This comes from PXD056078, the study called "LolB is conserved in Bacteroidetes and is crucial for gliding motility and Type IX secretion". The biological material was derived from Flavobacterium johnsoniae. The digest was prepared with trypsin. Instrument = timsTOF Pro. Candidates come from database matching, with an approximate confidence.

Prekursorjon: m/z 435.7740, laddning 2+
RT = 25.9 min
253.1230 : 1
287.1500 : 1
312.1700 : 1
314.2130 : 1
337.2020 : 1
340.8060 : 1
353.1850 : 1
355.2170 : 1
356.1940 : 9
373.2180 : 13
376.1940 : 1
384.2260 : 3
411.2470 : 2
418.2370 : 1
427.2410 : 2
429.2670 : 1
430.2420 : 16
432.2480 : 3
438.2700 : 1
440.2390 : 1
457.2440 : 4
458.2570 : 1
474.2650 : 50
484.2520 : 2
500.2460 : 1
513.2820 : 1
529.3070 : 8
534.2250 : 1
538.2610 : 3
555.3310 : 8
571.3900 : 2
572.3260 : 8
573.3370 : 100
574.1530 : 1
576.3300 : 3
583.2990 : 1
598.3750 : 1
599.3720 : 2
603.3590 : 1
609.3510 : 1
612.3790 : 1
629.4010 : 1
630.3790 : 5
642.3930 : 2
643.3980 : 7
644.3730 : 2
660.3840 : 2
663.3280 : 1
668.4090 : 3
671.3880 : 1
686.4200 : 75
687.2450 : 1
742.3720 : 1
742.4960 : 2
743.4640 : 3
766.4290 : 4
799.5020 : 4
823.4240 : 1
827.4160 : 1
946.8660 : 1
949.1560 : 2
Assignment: ALIVTPTR [confident, 99%]
Error: -0.0 ppm | Intensity explained: 69% | Bonds covered: 5 of 7 | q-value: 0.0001 | Neutral mass: 869.533 Da | Order not shown by the fragments: P6-R8
Annotation:
y3-NH3 356.1940
y3 373.2180
y4-NH3 457.2440
y4 474.2650
y5-H2O 555.3310
y5 573.3370
y6-H2O 668.4090
y6 686.4200
y7 799.5020